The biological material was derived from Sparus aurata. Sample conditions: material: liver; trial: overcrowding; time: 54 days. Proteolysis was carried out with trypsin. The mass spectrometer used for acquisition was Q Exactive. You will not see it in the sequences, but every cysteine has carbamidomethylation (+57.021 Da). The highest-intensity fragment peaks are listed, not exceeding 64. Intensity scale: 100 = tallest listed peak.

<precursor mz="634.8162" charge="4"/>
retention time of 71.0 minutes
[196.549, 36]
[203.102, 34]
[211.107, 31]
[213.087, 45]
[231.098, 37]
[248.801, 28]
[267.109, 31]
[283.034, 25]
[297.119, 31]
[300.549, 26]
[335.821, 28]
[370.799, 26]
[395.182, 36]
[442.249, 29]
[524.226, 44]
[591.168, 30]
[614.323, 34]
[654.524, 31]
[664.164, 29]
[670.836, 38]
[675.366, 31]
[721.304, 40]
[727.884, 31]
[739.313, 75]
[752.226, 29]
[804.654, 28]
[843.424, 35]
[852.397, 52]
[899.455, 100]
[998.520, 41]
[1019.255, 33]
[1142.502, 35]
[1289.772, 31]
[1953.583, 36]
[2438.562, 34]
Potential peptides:
1) AWHESQITEVQTQVSHNTEALK (high, 90%)
Mods: none
Elemental formula: C109H170N32O38
Error: +0.1 ppm
Bond coverage: 9 of 21
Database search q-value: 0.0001
Protein: Keratin 18a, tandem duplicate 1 (LOC115585319, A0A671U6B7)
Precursor neutral mass: 2535.236 Da
Order taken from the database: A1-H3, S5-Q6, T8-E9, V10-Q11, T12-Q13, S15-H16, N17-K22
What each peak is:
m/z 395.182: b3
m/z 524.226: b4
m/z 614.323: y11 2+
m/z 675.366: y6
m/z 721.304: b6-H2O
m/z 727.884: y13 2+
m/z 739.313: b6
m/z 852.397: b7
m/z 899.455: y8
m/z 998.520: y9